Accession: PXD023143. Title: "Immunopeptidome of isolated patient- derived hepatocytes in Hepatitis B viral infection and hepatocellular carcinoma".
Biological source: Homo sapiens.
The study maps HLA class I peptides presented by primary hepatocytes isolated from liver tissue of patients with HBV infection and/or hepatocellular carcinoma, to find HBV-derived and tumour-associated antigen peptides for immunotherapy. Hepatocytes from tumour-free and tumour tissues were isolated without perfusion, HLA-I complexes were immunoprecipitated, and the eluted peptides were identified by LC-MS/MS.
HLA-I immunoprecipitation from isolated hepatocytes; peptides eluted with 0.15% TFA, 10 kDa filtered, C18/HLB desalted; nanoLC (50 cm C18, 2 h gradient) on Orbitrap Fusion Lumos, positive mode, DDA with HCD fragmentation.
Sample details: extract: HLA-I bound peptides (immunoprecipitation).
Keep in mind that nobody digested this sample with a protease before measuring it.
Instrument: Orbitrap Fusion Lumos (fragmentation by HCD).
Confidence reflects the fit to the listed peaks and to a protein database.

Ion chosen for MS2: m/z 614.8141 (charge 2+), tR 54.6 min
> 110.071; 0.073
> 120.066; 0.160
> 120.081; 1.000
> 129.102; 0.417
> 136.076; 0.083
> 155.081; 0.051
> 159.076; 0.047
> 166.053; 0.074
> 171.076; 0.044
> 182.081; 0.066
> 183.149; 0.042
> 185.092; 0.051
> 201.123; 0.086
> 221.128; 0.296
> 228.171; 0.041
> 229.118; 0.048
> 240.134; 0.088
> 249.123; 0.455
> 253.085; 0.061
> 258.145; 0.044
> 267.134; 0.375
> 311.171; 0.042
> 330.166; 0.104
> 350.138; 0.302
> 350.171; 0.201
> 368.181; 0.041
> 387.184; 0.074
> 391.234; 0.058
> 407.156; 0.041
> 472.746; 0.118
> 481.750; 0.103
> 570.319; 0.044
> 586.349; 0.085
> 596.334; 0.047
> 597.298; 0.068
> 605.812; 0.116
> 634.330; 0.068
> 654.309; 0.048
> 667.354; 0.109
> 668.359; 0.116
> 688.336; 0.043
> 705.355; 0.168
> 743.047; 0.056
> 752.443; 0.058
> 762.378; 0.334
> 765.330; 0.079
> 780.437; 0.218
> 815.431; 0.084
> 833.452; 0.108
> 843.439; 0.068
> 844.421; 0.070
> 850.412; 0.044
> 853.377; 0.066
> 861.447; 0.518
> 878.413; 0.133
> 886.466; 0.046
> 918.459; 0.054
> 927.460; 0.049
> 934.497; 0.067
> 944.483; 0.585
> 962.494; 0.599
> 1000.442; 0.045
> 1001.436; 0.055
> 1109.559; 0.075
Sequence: KVYNEAGVTFT
Match probability: 99%
PTMs: none
Elemental formula: C56H85N13O18
Theoretical neutral mass: 1227.6136 Da
Precursor error: +0.1 ppm
Cleavages seen: 7 of 10
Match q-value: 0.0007
From protein: Glutamate dehydrogenase 1, mitochondrial (GLUD1, P00367)
Position in protein: 548-558
Taxon: Homo sapiens
Order not fixed by the main ion series: K1-V2, N4-A6
Fragment assignments: 120.066 -> y1, 267.134 -> y2, 368.181 -> y3, 228.171 -> b2, 391.234 -> b3, 705.355 -> b6, 762.378 -> b7, 861.447 -> b8, 962.494 -> b9, 481.750 -> b9^2, 1109.559 -> b10, 249.123 -> y2-18, 350.171 -> y3-18, 843.439 -> b8-18, 844.421 -> b8-17, 944.483 -> b9-18, 472.746 -> b9-18^2, 833.452 -> a8, 934.497 -> a9, 605.812 -> precursor-18^2, 201.123 -> int VT, 240.134 -> int GVT-18, 258.145 -> int GVT, 407.156 -> int YNE, 120.081 -> imm. F, 136.076 -> imm. Y